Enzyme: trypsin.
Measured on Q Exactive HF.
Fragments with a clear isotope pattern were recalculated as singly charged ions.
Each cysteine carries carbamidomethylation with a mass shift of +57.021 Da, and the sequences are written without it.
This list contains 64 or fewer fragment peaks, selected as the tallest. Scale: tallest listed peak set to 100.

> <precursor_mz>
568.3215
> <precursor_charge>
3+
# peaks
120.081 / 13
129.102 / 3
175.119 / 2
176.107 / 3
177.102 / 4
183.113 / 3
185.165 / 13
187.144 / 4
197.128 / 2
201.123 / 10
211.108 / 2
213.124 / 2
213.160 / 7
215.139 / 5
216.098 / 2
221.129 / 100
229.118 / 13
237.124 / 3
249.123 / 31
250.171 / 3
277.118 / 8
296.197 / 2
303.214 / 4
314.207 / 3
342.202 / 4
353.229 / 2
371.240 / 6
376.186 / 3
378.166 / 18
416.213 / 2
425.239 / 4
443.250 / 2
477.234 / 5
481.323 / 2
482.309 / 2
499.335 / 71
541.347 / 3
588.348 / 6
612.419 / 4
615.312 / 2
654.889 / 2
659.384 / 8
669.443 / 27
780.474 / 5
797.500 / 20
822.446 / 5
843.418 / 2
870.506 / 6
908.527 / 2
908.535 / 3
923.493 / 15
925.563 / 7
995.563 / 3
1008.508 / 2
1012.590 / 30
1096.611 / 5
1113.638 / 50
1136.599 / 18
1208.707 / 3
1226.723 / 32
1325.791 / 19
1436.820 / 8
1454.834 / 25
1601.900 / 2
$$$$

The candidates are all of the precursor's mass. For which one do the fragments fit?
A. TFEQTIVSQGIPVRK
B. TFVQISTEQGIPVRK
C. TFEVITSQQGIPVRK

C = TFEVITSQQGIPVRK. How many b and y ions does each candidate match? 11 for A, 9 for B and 16 for C.

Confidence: very high, 99%
Assigned peaks:
303.21: y2
499.34: y4
250.17: y4 2+
612.42: y5
669.44: y6
797.50: y7
925.56: y8
1012.59: y9
1113.64: y10
1226.72: y11
1325.79: y12
1454.83: y13
1601.90: y14
249.12: b2
378.17: b3
477.23: b4
129.10: y1-H2O
481.32: y4-H2O
482.31: y4-NH3
780.47: y7-NH3
908.53: y8-NH3
995.56: y9-NH3
1096.61: y10-NH3
1208.71: y11-H2O
654.89: y12-NH3 2+
1436.82: y13-H2O
221.13: a2
185.17: VI-CO internal
187.14: IT-CO internal
197.13: PV internal
201.12: EV-CO internal
211.11: EV-H2O internal
213.16: VI internal
215.14: IT internal
216.10: SQ internal
229.12: EV internal
277.12: FE internal
296.20: VIT-H2O internal
314.21: VIT internal
342.20: EVI internal
353.23: PVR internal
376.19: FEV internal
443.25: EVIT internal
120.08: Imm-F